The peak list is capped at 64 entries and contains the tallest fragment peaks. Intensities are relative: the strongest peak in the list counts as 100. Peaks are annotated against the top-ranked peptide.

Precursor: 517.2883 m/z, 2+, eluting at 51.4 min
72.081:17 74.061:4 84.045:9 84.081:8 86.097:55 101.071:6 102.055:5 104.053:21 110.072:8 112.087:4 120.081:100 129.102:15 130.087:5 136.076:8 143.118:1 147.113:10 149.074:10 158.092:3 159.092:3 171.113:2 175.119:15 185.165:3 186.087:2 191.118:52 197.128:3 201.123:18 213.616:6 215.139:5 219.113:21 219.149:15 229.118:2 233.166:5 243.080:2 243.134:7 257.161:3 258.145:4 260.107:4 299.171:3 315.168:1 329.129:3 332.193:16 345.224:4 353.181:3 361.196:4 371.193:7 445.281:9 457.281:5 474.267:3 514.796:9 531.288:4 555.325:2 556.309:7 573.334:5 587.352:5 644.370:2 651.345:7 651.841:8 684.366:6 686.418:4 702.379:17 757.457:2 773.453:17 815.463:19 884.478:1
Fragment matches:
84.045 imm. E-H2O
84.081 imm. K-NH3
86.097 imm. L/I
101.071 imm. Q
102.055 imm. E
120.081 imm. F
129.102 y1-H2O
130.087 y1-NH3
143.118 internal LG-CO
147.113 y1
158.092 internal GQ-CO
171.113 internal LG
186.087 internal GQ
191.118 a2
215.139 internal LE-CO
219.113 b2
243.134 internal LE
257.161 y2-H2O
258.145 y2-NH3
299.171 internal QLG
315.168 y3-NH3
332.193 b3
353.181 internal LEQ-H2O
371.193 internal LEQ
445.281 y4
556.309 y5-NH3
573.334 y5
684.366 b6-H2O
702.379 b6
815.463 y7
Putative peptide: AFLEQLGQK [very high]
Mods: none; Elemental formula: C47H76N12O14; Theoretical neutral mass: 1032.5604 Da; Explained intensity: 65%; Bond coverage: 6 of 8; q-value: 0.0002; Source protein: Uncharacterized protein (DPMN_004526, A0A9D4RVZ9); Neutral mass: 1032.562 Da; Order taken from the database: A1-F2, G7-Q8

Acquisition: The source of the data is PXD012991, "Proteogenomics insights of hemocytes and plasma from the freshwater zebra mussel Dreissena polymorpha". Source organism: Dreissena polymorpha. enzyme=trypsin. The instrument was Q Exactive.